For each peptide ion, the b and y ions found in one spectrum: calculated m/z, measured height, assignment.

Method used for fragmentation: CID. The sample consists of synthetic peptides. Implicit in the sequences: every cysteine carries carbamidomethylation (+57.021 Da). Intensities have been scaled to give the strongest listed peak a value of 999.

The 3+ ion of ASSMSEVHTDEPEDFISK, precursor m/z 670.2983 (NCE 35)
418.213	146	y_7^2+
494.297	42	y_4
523.216	42	b_10^2+
587.738	83	b_11^2+
590.772	42	y_10^2+
593.224	42	b_6
659.302	83	y_11^2+
708.836	104	y_12^2+
738.367	21	y_6
773.357	104	y_13^2+
816.873	479	y_14^2+
835.420	125	y_7
882.393	229	y_15^2+
888.375	42	b_16^2+
925.909	999	y_16^2+
964.462	21	y_8
969.425	83	y_17^2+
1174.468	42	b_11

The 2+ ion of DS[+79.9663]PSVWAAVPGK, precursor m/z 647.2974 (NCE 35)
204.134	30	y_2
271.668	20	y_6^2+
283.033	60	b_2
301.187	999	y_3
400.255	220	y_4
471.293	140	y_5
506.285	100	y_10^2+
542.330	160	y_6
566.186	60	b_5
589.784	190	y_11^2+
728.409	420	y_7
752.265	30	b_6
823.302	30	b_7
827.477	20	y_8
894.339	80	b_8
914.509	20	y_9
993.408	490	b_9
1011.562	60	y_10
1147.482	40	b_11

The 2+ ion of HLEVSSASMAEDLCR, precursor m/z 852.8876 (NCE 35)
251.150	140	b_2
335.150	20	y_2
362.685	40	b_7^2+
380.193	100	b_3
448.234	220	y_3
479.261	200	b_4
563.261	150	y_4
566.293	80	b_5
653.325	70	b_6
692.303	130	y_5
724.362	200	b_7
763.340	270	y_6
784.358	20	y_14^2+
811.394	110	b_8
894.381	190	y_7
942.435	110	b_9
981.413	529	y_8
1013.472	120	b_10
1052.450	280	y_9
1139.482	380	y_10
1142.515	140	b_11
1226.514	859	y_11
1257.542	230	b_12
1325.582	509	y_12
1370.626	50	b_13
1454.625	999	y_13
1530.656	40	b_14
1567.709	120	y_14

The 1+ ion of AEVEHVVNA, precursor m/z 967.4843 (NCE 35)
539.294	80	y_5
566.257	260	b_5
665.325	999	b_6
668.336	30	y_6
764.394	719	b_7
767.405	50	y_7
878.437	420	b_8
896.447	60	y_8

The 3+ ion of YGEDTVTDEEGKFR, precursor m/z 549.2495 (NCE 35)
175.119	10	y_1
221.092	140	b_2
254.156	20	y_4^2+
322.187	50	y_2
350.135	60	b_3
383.198	50	y_6^2+
440.712	50	y_7^2+
465.162	80	b_4
491.235	340	y_8^2+
507.304	50	y_4
540.770	140	y_9^2+
566.209	20	b_5
591.293	460	y_10^2+
636.346	30	y_5
648.807	480	y_11^2+
665.278	20	b_6
713.328	589	y_12^2+
741.839	999	y_13^2+
765.389	30	y_6
766.325	20	b_7
880.416	20	y_7
881.352	50	b_8
981.464	40	y_8

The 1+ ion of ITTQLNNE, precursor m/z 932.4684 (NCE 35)
376.146	80	y_3
444.245	370	b_4
489.230	250	y_4
557.329	709	b_5
617.289	250	y_5
671.372	689	b_6
718.337	599	y_6
785.415	999	b_7
819.384	40	y_7

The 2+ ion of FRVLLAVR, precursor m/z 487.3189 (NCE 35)
175.119	370	y_1
274.187	40	y_2
304.177	230	b_2
345.224	150	y_3
350.729	20	b_6^2+
400.263	20	b_7^2+
403.245	40	b_3
413.785	80	y_7^2+
458.309	250	y_4
516.329	60	b_4
571.393	400	y_5
629.413	180	b_5
670.461	999	y_6
700.450	559	b_6
799.519	759	b_7

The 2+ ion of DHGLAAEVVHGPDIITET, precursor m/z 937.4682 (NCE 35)
310.115	70	b_3
350.156	30	y_3
423.199	80	b_4
463.240	30	y_4
494.236	110	b_5
565.273	100	b_6
576.324	20	y_5
649.810	290	b_13^2+
691.351	10	y_6
694.315	150	b_7
706.352	599	b_14^2+
726.372	50	y_14^2+
762.894	739	b_15^2+
788.404	30	y_7
793.384	200	b_8
811.425	30	y_16^2+
813.418	330	b_16^2+
845.425	120	y_8
877.939	999	b_17^2+
879.955	150	y_17^2+
892.452	280	b_9
982.484	250	y_9
1029.511	240	b_10
1081.552	150	y_10
1086.533	70	b_11
1180.621	150	y_11
1183.585	10	b_12
1298.612	120	b_13
1309.663	120	y_12
1380.701	170	y_13
1411.696	240	b_14
1451.738	180	y_14
1524.781	210	b_15
1564.822	30	y_15
1621.843	150	y_16

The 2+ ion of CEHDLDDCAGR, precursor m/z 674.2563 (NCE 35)
232.140	20	y_2
290.081	30	b_2
303.178	10	y_3
427.139	100	b_3
463.208	280	y_4
529.720	999	y_9^2+
542.166	160	b_4
578.235	280	y_5
587.200	10	b_10^2+
594.241	30	y_10^2+
655.250	180	b_5
693.262	230	y_6
770.277	170	b_6
806.346	300	y_7
885.304	180	b_7
921.373	400	y_8
1045.335	20	b_8
1058.432	180	y_9
1116.372	20	b_9
1173.394	20	b_10

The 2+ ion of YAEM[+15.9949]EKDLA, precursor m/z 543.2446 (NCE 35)
203.139	40	y_2
235.108	130	b_2
318.166	10	y_3
364.150	70	b_3
384.665	30	b_6^2+
426.194	110	y_7^2+
442.179	260	b_7^2+
446.261	100	y_4
461.713	80	y_8^2+
498.721	999	b_8^2+
511.186	340	b_4
575.304	70	y_5
640.228	90	b_5
722.339	110	y_6
768.323	80	b_6
851.382	210	y_7
883.350	370	b_7
922.419	40	y_8
996.434	90	b_8

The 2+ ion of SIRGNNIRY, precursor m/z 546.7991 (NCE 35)
182.081	138	y_1
201.123	34	b_2
283.158	103	y_4^2+
321.670	172	b_6^2+
338.182	69	y_2
357.224	138	b_3
446.741	69	y_7^2+
451.266	69	y_3
456.262	999	b_8^2+
528.289	69	b_5
642.332	172	b_6
679.352	34	y_5
736.374	379	y_6
755.416	241	b_7

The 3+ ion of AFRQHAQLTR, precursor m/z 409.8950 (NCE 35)
175.119	83	y_1
219.113	24	b_2
259.158	36	y_4^2+
276.167	143	y_2
294.677	143	y_5^2+
320.669	678	b_5^2+
356.188	701	b_6^2+
363.206	95	y_6^2+
375.214	71	b_3
389.251	749	y_3
420.217	321	b_7^2+
427.236	24	y_7^2+
476.759	143	b_8^2+
503.272	71	b_4
505.286	321	y_8^2+
517.309	999	y_4
527.283	59	b_9^2+
578.820	119	y_9^2+
588.346	583	y_5
640.331	440	b_5
711.369	71	b_6

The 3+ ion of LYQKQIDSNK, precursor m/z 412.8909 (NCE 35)
147.113	20	y_1
277.155	140	b_2
352.682	30	y_6^2+
387.729	30	b_6^2+
405.213	20	b_3
416.730	10	y_7^2+
463.215	80	y_4
480.759	839	y_8^2+
488.759	10	b_8^2+
533.308	60	b_4
545.780	320	b_9^2+
562.291	999	y_9^2+
704.357	10	y_6
832.452	10	y_7

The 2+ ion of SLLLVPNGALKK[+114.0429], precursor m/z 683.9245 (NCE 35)
201.123	20	b_2
261.156	40	y_1
314.207	130	b_3
389.251	40	y_2
421.248	30	y_7^2+
427.292	200	b_4
470.782	60	y_8^2+
502.335	30	y_3
526.360	250	b_5
527.324	90	y_9^2+
553.850	30	b_11^2+
573.372	10	y_4
583.866	190	y_10^2+
623.413	30	b_6
630.393	30	y_5
640.408	40	y_11^2+
737.456	20	b_7
744.436	10	y_6
794.477	20	b_8
841.489	999	y_7
865.514	20	b_9
940.557	140	y_8
978.598	20	b_10
1053.641	30	y_9
1106.693	40	b_11